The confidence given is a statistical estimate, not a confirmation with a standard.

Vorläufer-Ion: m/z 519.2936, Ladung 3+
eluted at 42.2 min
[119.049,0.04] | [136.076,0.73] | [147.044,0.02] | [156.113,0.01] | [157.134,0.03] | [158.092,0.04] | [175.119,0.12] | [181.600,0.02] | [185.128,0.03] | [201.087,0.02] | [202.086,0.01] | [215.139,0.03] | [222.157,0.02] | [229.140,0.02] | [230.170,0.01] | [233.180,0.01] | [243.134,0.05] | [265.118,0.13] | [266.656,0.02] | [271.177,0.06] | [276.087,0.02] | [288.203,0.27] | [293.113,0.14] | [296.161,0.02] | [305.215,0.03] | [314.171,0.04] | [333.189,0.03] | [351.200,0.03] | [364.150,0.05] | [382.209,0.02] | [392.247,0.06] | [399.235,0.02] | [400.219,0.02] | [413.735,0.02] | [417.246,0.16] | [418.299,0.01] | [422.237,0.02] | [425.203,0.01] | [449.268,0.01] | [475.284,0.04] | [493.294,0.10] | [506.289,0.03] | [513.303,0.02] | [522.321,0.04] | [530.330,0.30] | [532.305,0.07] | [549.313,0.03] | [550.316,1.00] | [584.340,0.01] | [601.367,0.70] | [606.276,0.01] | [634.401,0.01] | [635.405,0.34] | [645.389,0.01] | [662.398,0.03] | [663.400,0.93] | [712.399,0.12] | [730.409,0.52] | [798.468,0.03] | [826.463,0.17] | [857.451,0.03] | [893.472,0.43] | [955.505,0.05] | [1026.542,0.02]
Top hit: (tmtpro)-STGIYEALELR, very strong, 99%
Monoisotopic mass: 1554.8578 Da
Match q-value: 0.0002
Termini: one end was not made by the enzyme
Residues the ladder does not order: none
Marked peaks:
* 550.316 = b3+
* 663.400 = b4+
* 136.076 = immonium Y
* 601.367 = y5+
* 730.409 = y6+
* 893.472 = y7+
* 635.405 = a4+
* 530.330 = y4+
* 288.203 = y2+
* 826.463 = b5+
* 417.246 = y3+
* 293.113 = int(YE)
* 265.118 = int(YE-CO)
* 712.399 = y6-H2O+
* 175.119 = y1+
* 493.294 = b2+
* 532.305 = b3-H2O+
* 271.177 = y2-NH3+
* 392.247 = b1+
* 243.134 = int(LE)
* 955.505 = b6+
* 364.150 = int(YEA)
* 522.321 = a3+
* 158.092 = y1-NH3+
* 475.284 = b2-H2O+
* 314.171 = int(EAL)
* 798.468 = a5+
* 185.128 = int(AL)
* 157.134 = int(AL-CO)
* 305.215 = whole tag
* 215.139 = int(LE-CO)
* 1026.542 = b7+
* 399.235 = y3-H2O+
* 400.219 = y3-NH3+
* 296.161 = int(EAL-H2O)
* 513.303 = y4-NH3+
* 201.087 = int(EA)
* 645.389 = b4-H2O+
* 584.340 = y5-NH3+

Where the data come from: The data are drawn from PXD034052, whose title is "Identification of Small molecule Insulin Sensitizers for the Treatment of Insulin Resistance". Organism of origin: Mus musculus. Sample details: multiplex: pooled TMTpro-16plex channels of mixed experimental conditions. Enzymatic digestion was performed using trypsin. Acquired on Orbitrap Eclipse with HCD.